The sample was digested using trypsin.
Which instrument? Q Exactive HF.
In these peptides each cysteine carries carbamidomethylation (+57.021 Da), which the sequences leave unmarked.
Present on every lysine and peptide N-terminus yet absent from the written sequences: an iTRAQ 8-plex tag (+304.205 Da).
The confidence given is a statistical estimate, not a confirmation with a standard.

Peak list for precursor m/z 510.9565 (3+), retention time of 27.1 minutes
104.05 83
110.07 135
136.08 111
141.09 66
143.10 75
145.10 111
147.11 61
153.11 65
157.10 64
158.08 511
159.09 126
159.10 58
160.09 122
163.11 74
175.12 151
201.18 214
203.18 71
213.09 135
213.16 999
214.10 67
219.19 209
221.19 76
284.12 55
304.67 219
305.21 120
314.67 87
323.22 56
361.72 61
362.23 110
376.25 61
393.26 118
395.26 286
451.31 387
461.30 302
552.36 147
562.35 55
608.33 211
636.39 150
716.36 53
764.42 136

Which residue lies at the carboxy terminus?
K, lysine.

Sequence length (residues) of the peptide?
A total of 9 residues.

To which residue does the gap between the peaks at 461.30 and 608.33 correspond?
Measured gap 147.03 versus residue mass 147.04: a match to methionine (M) with oxidation.

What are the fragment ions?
{"y1+": 451.31, "y3+": 636.39, "b1+": 362.23, "b2+": 461.30, "b3+": 608.33, "b5+": 764.42, "y2-NH3+": 562.35, "imm(M)": 104.05, "tag ion": 305.21}

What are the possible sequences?
* GVM[Oxidation]VGMGQK, probability 0.99

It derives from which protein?
Cardiac muscle actin (C7M84_001131, A0A3R7N8I3), residues 398 to 406 (other genes whose proteins hold it: 101).

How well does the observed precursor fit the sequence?
The calculated m/z equals 510.9579; accordingly, the error equals -2.8 ppm.

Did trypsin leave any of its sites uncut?
Missed sites: 0.